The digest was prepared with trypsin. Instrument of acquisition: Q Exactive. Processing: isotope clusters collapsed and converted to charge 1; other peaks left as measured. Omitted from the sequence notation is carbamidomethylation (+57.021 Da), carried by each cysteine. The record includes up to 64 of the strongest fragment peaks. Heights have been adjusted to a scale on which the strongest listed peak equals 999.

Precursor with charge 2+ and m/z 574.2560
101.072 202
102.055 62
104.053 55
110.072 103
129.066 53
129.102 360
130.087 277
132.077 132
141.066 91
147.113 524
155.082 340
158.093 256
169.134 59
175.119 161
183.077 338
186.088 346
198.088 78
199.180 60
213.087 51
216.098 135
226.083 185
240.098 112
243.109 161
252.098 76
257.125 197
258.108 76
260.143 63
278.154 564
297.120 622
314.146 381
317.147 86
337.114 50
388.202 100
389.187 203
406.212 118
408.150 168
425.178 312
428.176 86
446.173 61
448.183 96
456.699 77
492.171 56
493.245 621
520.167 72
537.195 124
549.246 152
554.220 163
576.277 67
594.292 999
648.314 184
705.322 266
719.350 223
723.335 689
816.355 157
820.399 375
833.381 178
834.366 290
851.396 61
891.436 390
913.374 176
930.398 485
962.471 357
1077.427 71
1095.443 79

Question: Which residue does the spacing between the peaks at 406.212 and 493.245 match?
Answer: Between the peaks lies a gap of 87.033, matching serine (S), for which the residue mass is 87.032.

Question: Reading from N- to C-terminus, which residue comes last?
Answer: K, that is, lysine.

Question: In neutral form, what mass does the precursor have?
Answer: Multiplying (m/z − 1.00728) by 2 gives a neutral mass of 1146.497 Da.

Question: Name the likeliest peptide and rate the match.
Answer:
- [Gln->pyro-Glu]-QANQETSQMK, probability 99%

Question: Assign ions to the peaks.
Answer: immonium Q at 101.072; immonium E at 102.055; immonium M at 104.053; y1-H2O at 129.102; y1-NH3 at 130.087; y1 at 147.113; a2 at 155.082; int. AN-CO at 158.093; b2 at 183.077; int. AN at 186.088; int. SQ-H2O at 198.088; int. SQ at 216.098; int. QE-H2O at 240.098; int. NQ at 243.109; int. QE at 258.108; y2-H2O at 260.143; y2 at 278.154; b3 at 297.120; int. ANQ at 314.146; int. TSQ at 317.147; y3-H2O at 388.202; y3-NH3 at 389.187; y3 at 406.212; b4-NH3 at 408.150; b4 at 425.178; int. TSQM at 448.183; y4 at 493.245; b5-NH3 at 537.195; b5 at 554.220; y5-H2O at 576.277; y5 at 594.292; y6-H2O at 705.322; y6 at 723.335; y7-H2O at 833.381; y7-NH3 at 834.366; y7 at 851.396

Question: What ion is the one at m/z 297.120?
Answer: m/z 297.120 = b3; the first 3 residues (QAN), charge 1+.

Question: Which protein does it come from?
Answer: 73 kDa paraflagellar rod protein (PFRC, Q26789), residues 257 to 266.

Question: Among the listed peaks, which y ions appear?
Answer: y1, y2, y3, y4, y5, y6 and y7.

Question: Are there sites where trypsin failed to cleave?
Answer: None.